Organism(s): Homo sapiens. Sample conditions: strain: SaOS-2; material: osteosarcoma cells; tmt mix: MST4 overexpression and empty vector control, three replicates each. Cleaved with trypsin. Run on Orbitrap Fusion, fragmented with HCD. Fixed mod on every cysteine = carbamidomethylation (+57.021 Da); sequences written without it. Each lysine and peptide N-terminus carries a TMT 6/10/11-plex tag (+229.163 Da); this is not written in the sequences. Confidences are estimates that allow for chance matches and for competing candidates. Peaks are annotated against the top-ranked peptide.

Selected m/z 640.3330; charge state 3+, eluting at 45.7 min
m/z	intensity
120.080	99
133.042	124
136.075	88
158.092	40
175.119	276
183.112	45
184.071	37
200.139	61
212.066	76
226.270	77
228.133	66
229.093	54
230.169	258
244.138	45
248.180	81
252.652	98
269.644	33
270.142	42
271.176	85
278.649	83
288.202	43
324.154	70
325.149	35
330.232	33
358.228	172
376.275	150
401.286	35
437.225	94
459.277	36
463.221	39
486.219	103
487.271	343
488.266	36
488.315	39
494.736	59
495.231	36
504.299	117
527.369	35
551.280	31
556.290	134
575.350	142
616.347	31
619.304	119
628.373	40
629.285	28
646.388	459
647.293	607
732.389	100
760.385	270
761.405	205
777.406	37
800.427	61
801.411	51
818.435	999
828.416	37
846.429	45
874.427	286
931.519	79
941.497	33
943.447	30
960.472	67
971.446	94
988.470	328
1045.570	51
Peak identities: 175.119 [y1], 288.202 [y2], 401.286 [y3], 488.315 [y4], 575.350 [y5], 646.388 [y6], 818.435 [y8], 931.519 [y9], 1045.570 [y10], 358.228 [b1], 487.271 [b2], 760.385 [b4], 874.427 [b5], 988.470 [b6], 158.092 [y1-NH3], 271.176 [y2-NH3], 628.373 [y6-H2O], 800.427 [y8-H2O], 801.411 [y8-NH3], 629.285 [b3-H2O], 971.446 [b6-NH3], 330.232 [a1], 459.277 [a2], 619.304 [a3], 732.389 [a4], 846.429 [a5], 960.472 [a6], 200.139 [int. LN-CO], 228.133 [int. LN], 229.093 [int. NN], 133.042 [C(cam) immonium], 230.169 [tag ion]
Proposed peptide: QECLNNIGDASSLIR
Estimated confidence: confident, 99%
Alternative assignments: nothing close
Molecular formula: C76[13C]4H136N23[15N]O28S | Intensity explained: 64% | Backbone bonds with an ion: 12 of 14 | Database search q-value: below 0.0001 | Species: Homo sapiens | Residues whose order the peaks leave open: C3-L4, G8-D9